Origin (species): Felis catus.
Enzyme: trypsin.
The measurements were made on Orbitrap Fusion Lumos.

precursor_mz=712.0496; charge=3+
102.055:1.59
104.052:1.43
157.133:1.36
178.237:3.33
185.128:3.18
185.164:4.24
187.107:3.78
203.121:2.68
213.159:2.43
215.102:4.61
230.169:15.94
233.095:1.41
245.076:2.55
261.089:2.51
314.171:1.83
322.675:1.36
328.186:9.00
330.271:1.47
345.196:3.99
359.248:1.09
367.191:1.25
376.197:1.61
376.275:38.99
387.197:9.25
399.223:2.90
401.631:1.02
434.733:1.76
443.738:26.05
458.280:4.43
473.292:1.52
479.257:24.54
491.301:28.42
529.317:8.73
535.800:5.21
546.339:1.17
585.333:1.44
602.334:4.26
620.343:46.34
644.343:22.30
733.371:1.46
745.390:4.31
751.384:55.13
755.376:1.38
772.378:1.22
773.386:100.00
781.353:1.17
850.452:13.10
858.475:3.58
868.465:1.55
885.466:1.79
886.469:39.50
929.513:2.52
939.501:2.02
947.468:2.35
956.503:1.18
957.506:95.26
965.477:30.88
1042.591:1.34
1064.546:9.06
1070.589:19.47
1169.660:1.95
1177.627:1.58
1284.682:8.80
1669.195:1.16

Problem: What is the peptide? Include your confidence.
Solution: [+229.1629]-DLADELALVDVMEDK[+229.1629]
Match confidence: confident, 99%

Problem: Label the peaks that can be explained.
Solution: 773.386 = b5, 957.506 = b7, 751.384 = y4, 620.343 = y3, 886.469 = b6, 376.275 = y1, 965.477 = y6, 491.301 = y2, 644.343 = b4, 1070.589 = b8, 230.169 = tag ion, 850.452 = y5, 1064.546 = y7, 328.186 = int(LVD), 1284.682 = b10, 529.317 = b3, 215.102 = int(VD), 458.280 = b2, 745.390 = a5, 602.334 = y3-H2O, 185.164 = int(LV-CO), 345.196 = b1, 187.107 = int(VD-CO), 858.475 = a6, 185.128 = int(LA), 399.223 = int(ALVD), 245.076 = int(DE), 929.513 = a7, 261.089 = int(ME), 213.159 = int(LV), 947.468 = y6-H2O, 939.501 = b7-H2O, 1169.660 = b9, 314.171 = int(ELA), 376.197 = y4^2, 102.055 = immonium E, 1177.627 = y8, 868.465 = b6-H2O, 473.292 = y2-H2O, 733.371 = y4-H2O, 104.052 = immonium M, 233.095 = int(ME-CO), 755.376 = b5-H2O, 157.133 = int(LA-CO), 1042.591 = a8, 367.191 = y4-H2O^2, 359.248 = y1-NH3

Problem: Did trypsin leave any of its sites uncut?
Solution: No missed cleavages.

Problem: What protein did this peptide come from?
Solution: L-lactate dehydrogenase (LDHA, A0ABI7YCM0), residues 72 to 86.